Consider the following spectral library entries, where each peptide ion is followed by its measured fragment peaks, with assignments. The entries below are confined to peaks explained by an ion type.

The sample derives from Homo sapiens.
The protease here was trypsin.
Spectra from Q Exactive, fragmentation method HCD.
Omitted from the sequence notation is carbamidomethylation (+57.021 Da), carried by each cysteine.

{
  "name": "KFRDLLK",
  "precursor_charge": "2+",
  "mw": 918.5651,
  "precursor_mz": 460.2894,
  "peak_list": {"120.081": [8.32, "Imm-F"], "129.102": [100.00, "y1-H2O"], "130.086": [70.80, "y1-NH3"], "147.113": [79.25, "y1"], "260.197": [12.90, "y2"], "265.639": [10.46, "b4-NH3(2+)"], "274.153": [4.92, "b4(2+)"], "330.695": [13.33, "b5(2+)"], "373.279": [9.66, "y3"], "387.236": [9.29, "b6(2+)"], "396.242": [6.05, "y6(2+)"], "432.271": [4.59, "b3"], "451.284": [10.78, "parent-H2O(2+)"], "451.776": [22.35, "parent-NH3(2+)"], "530.271": [12.48, "b4-NH3"], "547.298": [34.37, "b4"], "632.386": [21.58, "a5"], "643.355": [14.72, "b5-NH3"], "644.410": [9.10, "y5"], "660.381": [33.27, "b5"], "745.470": [52.61, "a6"], "756.439": [13.25, "b6-NH3"], "773.465": [67.64, "b6"], "791.475": [54.67, "y6"]}
}
Match confidence: confident

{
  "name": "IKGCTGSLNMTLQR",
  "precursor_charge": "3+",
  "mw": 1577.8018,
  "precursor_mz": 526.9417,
  "peak_list": {"101.071": [4.91, "Imm-Q"], "104.053": [18.09, "Imm-M"], "175.119": [24.84, "y1"], "218.059": [4.03, "internal GC"], "218.095": [3.31, "internal NM-CO"], "228.134": [6.09, "internal LN"], "242.150": [3.57, "internal LQ"], "242.186": [4.81, "b2"], "246.091": [3.27, "internal NM"], "286.151": [12.82, "y2-NH3"], "303.177": [24.13, "y2"], "399.234": [5.31, "y3-NH3"], "416.261": [62.79, "y3"], "499.297": [3.00, "y4-H2O"], "500.280": [3.29, "y4-NH3"], "517.308": [100.00, "y4"], "560.284": [3.25, "b5"], "617.306": [4.68, "b6"], "630.341": [5.20, "y5-H2O"], "631.325": [2.98, "y5-NH3"], "648.349": [57.86, "y5"], "676.342": [4.51, "a7"], "686.328": [18.21, "b7-H2O"], "704.338": [32.15, "b7"], "744.381": [6.55, "y6-H2O"], "745.365": [24.61, "y6-NH3"], "762.391": [60.11, "y6"], "789.427": [3.95, "a8"], "799.412": [4.00, "b8-H2O"], "817.423": [13.48, "b8"], "858.449": [7.06, "y7-NH3"], "875.477": [4.91, "y7"], "914.445": [2.87, "b9-NH3"], "931.466": [22.94, "b9"], "945.480": [3.08, "y8-NH3"]}
}
Match confidence: fairly confident
Also possible: KIGCTGSLNMTLQR (doubtful)